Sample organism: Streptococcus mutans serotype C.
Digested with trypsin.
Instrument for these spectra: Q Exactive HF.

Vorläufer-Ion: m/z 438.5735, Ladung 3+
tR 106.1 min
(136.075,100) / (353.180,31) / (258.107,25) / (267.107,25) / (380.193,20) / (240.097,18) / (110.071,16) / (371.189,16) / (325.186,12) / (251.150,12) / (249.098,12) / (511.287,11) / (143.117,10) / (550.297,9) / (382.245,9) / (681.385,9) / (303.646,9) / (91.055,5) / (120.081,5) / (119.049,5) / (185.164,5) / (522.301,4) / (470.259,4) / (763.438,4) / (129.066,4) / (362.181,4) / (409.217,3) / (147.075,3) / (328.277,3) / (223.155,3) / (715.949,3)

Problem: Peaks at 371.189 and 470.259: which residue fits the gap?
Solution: The peaks are 99.070 apart, matching valine (V) with residue mass 99.068.

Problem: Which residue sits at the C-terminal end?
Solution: The residue is leucine or isoleucine (L/I).

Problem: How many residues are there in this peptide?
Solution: It contains 11 residues.

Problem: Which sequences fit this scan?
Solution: {"EQLVYGLEHLL": "almost certain"}

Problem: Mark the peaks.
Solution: 382.245 is y3 | 511.287 is y4 | 681.385 is y6 | 258.107 is b2 | 371.189 is b3 | 470.259 is b4 | 240.097 is b2-H2O | 353.180 is b3-H2O | 223.155 is internal HL-CO | 249.098 is internal EH-H2O | 251.150 is internal HL | 267.107 is internal EH | 362.181 is internal LEH-H2O | 380.193 is internal LEH | 110.071 is imm H | 136.075 is imm Y